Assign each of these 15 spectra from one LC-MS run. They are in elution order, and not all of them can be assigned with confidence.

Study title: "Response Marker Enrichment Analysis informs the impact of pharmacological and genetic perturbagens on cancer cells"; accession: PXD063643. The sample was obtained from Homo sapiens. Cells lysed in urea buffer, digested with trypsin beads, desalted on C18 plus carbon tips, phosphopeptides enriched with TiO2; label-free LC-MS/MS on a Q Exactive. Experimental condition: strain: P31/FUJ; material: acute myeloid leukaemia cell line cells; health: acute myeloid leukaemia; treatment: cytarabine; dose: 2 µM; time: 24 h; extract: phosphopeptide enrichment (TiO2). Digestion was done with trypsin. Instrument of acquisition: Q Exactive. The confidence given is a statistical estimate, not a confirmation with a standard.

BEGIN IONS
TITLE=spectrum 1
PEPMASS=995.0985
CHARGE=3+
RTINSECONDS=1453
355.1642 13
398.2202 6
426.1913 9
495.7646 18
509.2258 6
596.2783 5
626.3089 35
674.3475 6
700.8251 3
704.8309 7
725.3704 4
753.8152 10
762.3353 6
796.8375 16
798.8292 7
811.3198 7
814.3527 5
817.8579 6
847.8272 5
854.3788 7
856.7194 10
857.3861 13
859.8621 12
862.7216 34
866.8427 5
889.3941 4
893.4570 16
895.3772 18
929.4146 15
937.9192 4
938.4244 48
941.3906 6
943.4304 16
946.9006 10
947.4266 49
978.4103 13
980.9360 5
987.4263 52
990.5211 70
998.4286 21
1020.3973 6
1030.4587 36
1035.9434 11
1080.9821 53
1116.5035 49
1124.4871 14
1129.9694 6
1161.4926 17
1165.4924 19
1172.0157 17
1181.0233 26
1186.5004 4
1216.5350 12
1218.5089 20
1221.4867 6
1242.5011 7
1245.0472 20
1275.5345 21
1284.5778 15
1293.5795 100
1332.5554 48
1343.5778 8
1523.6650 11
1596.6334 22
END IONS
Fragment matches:
m/z 398.22: y3 +HNK
m/z 626.31: y5 +PM
m/z 725.37: y6 +V
m/z 893.46: y8 +PA
m/z 990.52: y9 +P
m/z 495.76: y9²⁺
m/z 1035.94: y19²⁺
m/z 1165.49: y22²⁺ +ATS
m/z 895.38: y26³⁺
m/z 1129.97: b23²⁺
m/z 943.43: y18-H3PO4²⁺
m/z 1030.46: y20-H3PO4²⁺
m/z 1116.50: y22-H3PO4²⁺
m/z 1181.02: y23-H3PO4²⁺
m/z 1221.49: y23-NH3²⁺
m/z 1216.54: y24-H3PO4²⁺
m/z 1245.05: y25-H3PO4²⁺
m/z 1293.58: y26-H3PO4²⁺
m/z 1080.98: b23-H3PO4²⁺
m/z 355.16: AEPG internal
Ranked matches:
1. VAEPGAEATSSTGEESGS(ph)EHPPAVPMHNK: 50%
2. VAEPGAEATSSTGEES(ph)GSEHPPAVPMHNK: 30%
3. VAEPGAEATSST(ph)GEESGSEHPPAVPMHNK: 5%
The site of the modification is ambiguous.

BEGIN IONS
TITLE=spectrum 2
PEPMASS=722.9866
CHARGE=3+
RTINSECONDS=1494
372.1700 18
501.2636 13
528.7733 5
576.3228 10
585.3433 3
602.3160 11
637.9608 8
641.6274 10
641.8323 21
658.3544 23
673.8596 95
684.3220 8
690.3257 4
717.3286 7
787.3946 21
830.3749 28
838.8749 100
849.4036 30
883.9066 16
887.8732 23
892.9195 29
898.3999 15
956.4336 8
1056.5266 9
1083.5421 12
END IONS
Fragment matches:
m/z 501.26: y4
m/z 602.32: y5 +T
m/z 717.33: y6 +D
m/z 1056.53: y9 +PNK
m/z 528.77: y9²⁺
m/z 898.40: y15²⁺
m/z 372.17: b3 +FHS
m/z 849.40: y15-H3PO4²⁺
m/z 892.92: y16-H3PO4²⁺
m/z 690.33: p-H3PO4³⁺
Ranked matches:
1. FHSPSTTWS(ph)PNKDTPQEK: 65%
2. FHSPSTT(ph)WSPNKDTPQEK: 10%
3. FHSPST(ph)TWSPNKDTPQEK: 5%
4. FHSPS(ph)TTWSPNKDTPQEK: 5%
The site of the modification is ambiguous.

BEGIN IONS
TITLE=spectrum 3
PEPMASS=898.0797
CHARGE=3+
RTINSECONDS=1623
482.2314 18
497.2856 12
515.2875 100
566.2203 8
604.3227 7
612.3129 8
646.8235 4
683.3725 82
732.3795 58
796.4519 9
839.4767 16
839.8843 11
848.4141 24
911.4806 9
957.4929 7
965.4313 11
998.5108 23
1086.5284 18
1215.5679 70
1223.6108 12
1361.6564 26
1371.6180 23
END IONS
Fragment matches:
m/z 515.29: y5
m/z 683.37: y7 +PA
m/z 796.45: y8 +I
m/z 911.48: y9 +D
m/z 998.51: y10 +S
m/z 1223.61: y12 +PQ
m/z 612.31: y12²⁺
m/z 604.32: b5
m/z 732.38: b6 +Q
m/z 957.49: b8 +PQ
m/z 1086.53: b9 +E
m/z 1215.57: b10 +E
m/z 646.82: y13-H3PO4²⁺
m/z 1371.62: b12-H3PO4
m/z 482.23: PQQQ internal
Ranked matches:
1. IHPQQQPQEESS(ph)PQSDIPAPPSSK: 95%
2. IHPQQQPQEES(ph)SPQSDIPAPPSSK: 5%
The site of the modification is ambiguous.

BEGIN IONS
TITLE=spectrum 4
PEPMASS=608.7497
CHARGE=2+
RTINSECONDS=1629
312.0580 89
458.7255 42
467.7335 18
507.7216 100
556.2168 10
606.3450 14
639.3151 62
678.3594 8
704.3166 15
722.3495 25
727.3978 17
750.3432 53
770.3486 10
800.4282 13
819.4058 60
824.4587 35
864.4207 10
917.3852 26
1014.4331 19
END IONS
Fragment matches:
m/z 639.32: y5
m/z 917.39: y7 +PT(ph)
m/z 1014.43: y8 +P
m/z 507.72: y8²⁺
m/z 722.35: y6-H3PO4
m/z 819.41: y7-H3PO4
m/z 458.73: y8-H3PO4²⁺
Ranked matches:
1. DSPPT(ph)PTMYK: 90%
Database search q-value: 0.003

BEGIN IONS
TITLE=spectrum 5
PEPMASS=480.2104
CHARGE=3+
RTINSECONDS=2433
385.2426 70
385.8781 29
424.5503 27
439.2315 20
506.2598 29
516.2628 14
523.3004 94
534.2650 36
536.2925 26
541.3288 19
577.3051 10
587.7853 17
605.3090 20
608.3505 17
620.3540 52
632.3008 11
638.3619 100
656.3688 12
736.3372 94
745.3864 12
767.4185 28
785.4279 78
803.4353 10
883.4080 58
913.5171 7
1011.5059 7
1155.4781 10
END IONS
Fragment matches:
m/z 736.34: y6
m/z 883.41: y7 +F
m/z 1011.51: y8 +K
m/z 506.26: y8²⁺
m/z 587.79: y9²⁺ +Y
m/z 638.36: y6-H3PO4
m/z 785.43: y7-H3PO4
m/z 913.52: y8-H3PO4
m/z 605.31: b5-H3PO4
m/z 439.23: YKF internal
Ranked matches:
1. S(ph)PYKFPSS(ph)PLR: 75%
2. S(ph)PYKFPS(ph)SPLR: 15%
The site of the modification is ambiguous.

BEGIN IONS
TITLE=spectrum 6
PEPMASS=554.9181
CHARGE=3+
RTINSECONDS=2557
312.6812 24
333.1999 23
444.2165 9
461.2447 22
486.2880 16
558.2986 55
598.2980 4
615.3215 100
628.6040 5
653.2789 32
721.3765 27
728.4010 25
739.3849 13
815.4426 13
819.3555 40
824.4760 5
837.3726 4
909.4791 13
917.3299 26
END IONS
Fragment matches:
m/z 461.24: y4
m/z 558.30: y5 +P
m/z 615.32: y6 +G
m/z 728.40: y7 +L
m/z 815.44: y8 +S
m/z 444.22: y4-NH3
m/z 598.30: y6-NH3
m/z 486.29: b4-H3PO4
m/z 653.28: b5-H3PO4
m/z 837.37: b7-H3PO4
m/z 917.33: b7-H2O
Ranked matches:
1. RFS(ph)LS(ph)PSLGPQASR: 98%
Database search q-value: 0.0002

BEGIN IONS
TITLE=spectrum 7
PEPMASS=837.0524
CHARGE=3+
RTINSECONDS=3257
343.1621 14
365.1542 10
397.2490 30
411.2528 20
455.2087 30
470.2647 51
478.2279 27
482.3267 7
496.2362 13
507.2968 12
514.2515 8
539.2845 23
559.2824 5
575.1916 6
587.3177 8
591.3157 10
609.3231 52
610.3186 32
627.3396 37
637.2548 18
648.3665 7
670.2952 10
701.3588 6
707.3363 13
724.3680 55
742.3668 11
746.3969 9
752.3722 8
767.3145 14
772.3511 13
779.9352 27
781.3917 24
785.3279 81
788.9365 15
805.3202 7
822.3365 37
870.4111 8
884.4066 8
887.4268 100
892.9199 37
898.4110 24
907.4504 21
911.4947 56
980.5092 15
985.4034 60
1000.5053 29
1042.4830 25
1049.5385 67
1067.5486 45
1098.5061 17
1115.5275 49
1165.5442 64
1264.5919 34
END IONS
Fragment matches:
m/z 470.26: y4
m/z 637.25: y5 +S(ph)
m/z 822.34: y7 +NA
m/z 985.40: y8 +Y
m/z 1098.51: y9 +L
m/z 514.25: b5
m/z 627.34: b6 +L
m/z 539.28: y5-H3PO4
m/z 610.32: y6-H3PO4
m/z 724.37: y7-H3PO4
m/z 805.32: y7-NH3
m/z 887.43: y8-H3PO4
m/z 1000.51: y9-H3PO4
m/z 1115.53: y10-H3PO4
m/z 892.92: y16-H3PO4²⁺
m/z 496.24: b5-H2O
m/z 609.32: b6-H2O
Ranked matches:
1. LSEPSLPIEDSQDLYNAS(ph)PEPK: 90%
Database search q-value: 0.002

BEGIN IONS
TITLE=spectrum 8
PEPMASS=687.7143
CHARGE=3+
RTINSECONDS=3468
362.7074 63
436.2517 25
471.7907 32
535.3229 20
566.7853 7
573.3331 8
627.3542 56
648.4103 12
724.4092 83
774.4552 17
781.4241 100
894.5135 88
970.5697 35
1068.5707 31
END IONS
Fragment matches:
m/z 627.35: y6
m/z 724.41: y7 +P
m/z 362.71: y7²⁺
m/z 781.42: y8 +G
m/z 894.51: y9 +L
m/z 436.25: b5
m/z 535.32: b6 +V
m/z 648.41: b7 +L
m/z 774.46: b9-H3PO4
m/z 970.57: b11-H3PO4
Ranked matches:
1. APAPVVLGS(ph)PVVLGPPVGQAR: 90%
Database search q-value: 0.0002

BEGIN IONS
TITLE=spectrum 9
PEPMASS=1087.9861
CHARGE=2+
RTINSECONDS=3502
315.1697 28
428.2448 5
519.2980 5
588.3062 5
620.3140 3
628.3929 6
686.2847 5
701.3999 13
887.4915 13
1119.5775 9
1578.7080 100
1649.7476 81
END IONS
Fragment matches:
m/z 519.30: y5
m/z 686.28: y6 +S(ph)
m/z 315.17: b3 +NSL
m/z 428.24: b4 +L
m/z 588.31: y6-H3PO4
m/z 701.40: y7-H3PO4
m/z 887.49: y9-H3PO4
m/z 1119.58: y11-H3PO4
m/z 1578.71: y16-H3PO4
m/z 1649.75: y17-H3PO4
Ranked matches:
1. NSLLAGGDDDTMSVIS(ph)GISSR: 50%
2. NSLLAGGDDDTMSVISGIS(ph)SR: 20%
3. NSLLAGGDDDTMSVISGISS(ph)R: 20%
The site of the modification is ambiguous.

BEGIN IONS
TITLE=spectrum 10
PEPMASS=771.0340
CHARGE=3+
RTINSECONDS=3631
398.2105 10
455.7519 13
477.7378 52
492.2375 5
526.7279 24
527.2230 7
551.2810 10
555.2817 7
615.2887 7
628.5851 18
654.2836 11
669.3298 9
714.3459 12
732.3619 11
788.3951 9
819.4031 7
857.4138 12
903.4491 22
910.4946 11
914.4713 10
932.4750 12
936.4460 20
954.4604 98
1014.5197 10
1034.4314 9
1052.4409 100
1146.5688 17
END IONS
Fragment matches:
m/z 1052.44: y10
m/z 526.73: y10²⁺
m/z 732.36: b7
m/z 819.40: b8 +S
m/z 932.48: b9 +L
m/z 1146.57: b11 +VD
m/z 555.28: y6-H3PO4
m/z 669.33: y7-H3PO4
m/z 857.41: y9-H3PO4
m/z 954.46: y10-H3PO4
m/z 1034.43: y10-H2O
m/z 477.74: y10-H3PO4²⁺
m/z 551.28: b6-H2O
m/z 714.35: b7-H2O
m/z 914.47: b9-H2O
Ranked matches:
1. VGSPLDYSLVDLPSTNGQS(ph)PGK: 80%
2. VGSPLDYSLVDLPS(ph)TNGQSPGK: 10%
The site of the modification is ambiguous.

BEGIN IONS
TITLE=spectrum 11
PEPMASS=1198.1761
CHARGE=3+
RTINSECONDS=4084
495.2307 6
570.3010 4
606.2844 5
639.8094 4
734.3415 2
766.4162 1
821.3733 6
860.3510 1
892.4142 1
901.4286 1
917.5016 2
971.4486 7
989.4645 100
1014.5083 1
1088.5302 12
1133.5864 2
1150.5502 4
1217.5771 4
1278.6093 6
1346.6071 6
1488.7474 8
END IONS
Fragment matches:
m/z 606.28: y5
m/z 734.34: y6 +Q
m/z 821.37: y7 +S
m/z 892.41: y8 +A
m/z 989.46: y9 +P
m/z 495.23: y9²⁺
m/z 1088.53: y10 +V
m/z 1217.58: y11 +E
m/z 1346.61: y12 +E
m/z 901.43: b8
m/z 1014.51: b9 +L
m/z 971.45: y9-H2O
Ranked matches:
1. DEKENLATLFGDMEDLT(ph)DEEEVPASQSTENR: 90%
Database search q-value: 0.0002

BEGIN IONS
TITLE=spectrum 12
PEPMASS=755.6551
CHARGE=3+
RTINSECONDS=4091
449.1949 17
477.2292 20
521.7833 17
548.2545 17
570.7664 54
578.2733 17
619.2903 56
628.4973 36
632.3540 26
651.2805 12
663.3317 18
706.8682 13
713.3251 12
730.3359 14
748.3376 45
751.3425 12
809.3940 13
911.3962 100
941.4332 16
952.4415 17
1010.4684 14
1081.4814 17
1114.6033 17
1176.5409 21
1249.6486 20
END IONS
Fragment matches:
m/z 449.19: y3 +C(cam)NR
m/z 548.25: y4 +V
m/z 619.29: y5 +A
m/z 748.34: y6 +E
m/z 911.40: y7 +Y
m/z 1010.47: y8 +V
m/z 730.34: y6-H2O
Ranked matches:
1. EVELPT(ph)EPS(ph)LVYEAVC(cam)NR: 90%
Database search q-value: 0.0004

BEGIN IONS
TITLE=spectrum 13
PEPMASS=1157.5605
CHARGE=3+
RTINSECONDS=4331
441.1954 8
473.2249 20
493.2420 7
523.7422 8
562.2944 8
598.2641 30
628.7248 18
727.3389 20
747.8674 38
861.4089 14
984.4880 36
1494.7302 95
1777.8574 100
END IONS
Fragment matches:
m/z 493.24: y4
m/z 727.34: y6 +YA
m/z 984.49: y9 +SGL
m/z 1494.73: y14
m/z 747.87: y14²⁺
m/z 1777.86: y17 +GPE
m/z 598.26: b5
m/z 523.74: b10-H3PO4²⁺
Ranked matches:
1. M(ox)HLAEPGPQS(ph)LPLLLGPEPNDLASGLYASVC(cam)K: 60%
2. something else: 40%

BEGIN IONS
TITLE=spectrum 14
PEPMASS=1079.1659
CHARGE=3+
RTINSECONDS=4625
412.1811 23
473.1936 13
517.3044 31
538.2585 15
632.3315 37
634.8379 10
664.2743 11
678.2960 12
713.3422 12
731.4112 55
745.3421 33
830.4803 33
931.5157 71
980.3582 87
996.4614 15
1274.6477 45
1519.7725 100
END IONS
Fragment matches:
m/z 517.30: y5
m/z 632.33: y6 +D
m/z 731.41: y7 +V
m/z 830.48: y8 +V
m/z 931.52: y9 +T
m/z 1274.65: y12 +DDL
m/z 1519.77: y15 +GTS
m/z 412.18: b4-H3PO4
m/z 745.34: b7-H3PO4
Ranked matches:
1. NDS(ph)LYGISNIDTTIEGTSDDLTVVDAASLR: 40%
2. NDSLYGIS(ph)NIDTTIEGTSDDLTVVDAASLR: 15%
3. NDSLYGISNIDTT(ph)IEGTSDDLTVVDAASLR: 10%
4. NDSLYGISNIDT(ph)TIEGTSDDLTVVDAASLR: 10%
5. something else: 25%
The site of the modification is ambiguous.

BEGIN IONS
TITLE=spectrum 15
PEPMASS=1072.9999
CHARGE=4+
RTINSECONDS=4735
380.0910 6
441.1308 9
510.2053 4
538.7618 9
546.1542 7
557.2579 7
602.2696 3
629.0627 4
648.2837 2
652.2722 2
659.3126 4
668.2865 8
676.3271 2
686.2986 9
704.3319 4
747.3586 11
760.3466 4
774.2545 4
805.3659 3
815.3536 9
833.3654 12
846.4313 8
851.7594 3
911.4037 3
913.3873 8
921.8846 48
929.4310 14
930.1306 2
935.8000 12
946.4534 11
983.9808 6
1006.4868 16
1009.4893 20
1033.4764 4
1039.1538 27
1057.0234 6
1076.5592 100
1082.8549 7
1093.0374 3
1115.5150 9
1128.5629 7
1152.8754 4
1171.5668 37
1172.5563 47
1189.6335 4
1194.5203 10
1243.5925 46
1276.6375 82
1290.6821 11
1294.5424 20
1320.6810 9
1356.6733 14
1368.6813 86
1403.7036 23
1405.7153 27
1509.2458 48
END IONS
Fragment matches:
m/z 1076.56: y9
m/z 1189.63: y10 +L
m/z 1290.68: y11 +T
m/z 1405.72: y12 +D
m/z 1057.02: y18²⁺
m/z 1171.57: y21²⁺ +SAA
m/z 1276.64: y23²⁺ +PL
m/z 1368.68: y25²⁺ +PS
m/z 1039.15: y28³⁺ +PDS(ph)
m/z 1152.88: y31³⁺ +IPM
m/z 557.26: b5
m/z 686.30: b6 +E
m/z 833.37: b7 +F
m/z 946.45: b8 +I
m/z 1509.25: y28-H3PO4²⁺
m/z 668.29: b6-H2O
m/z 815.35: b7-H2O
m/z 929.43: b8-NH3
m/z 805.37: a7
m/z 760.35: PYEELQ internal
Ranked matches:
1. ELENAEFIPMPDS(ph)PSPLSAAFSESEKDTLPYEELQGLK: 80%
2. ELENAEFIPMPDSPS(ph)PLSAAFSESEKDTLPYEELQGLK: 10%
The site of the modification is ambiguous.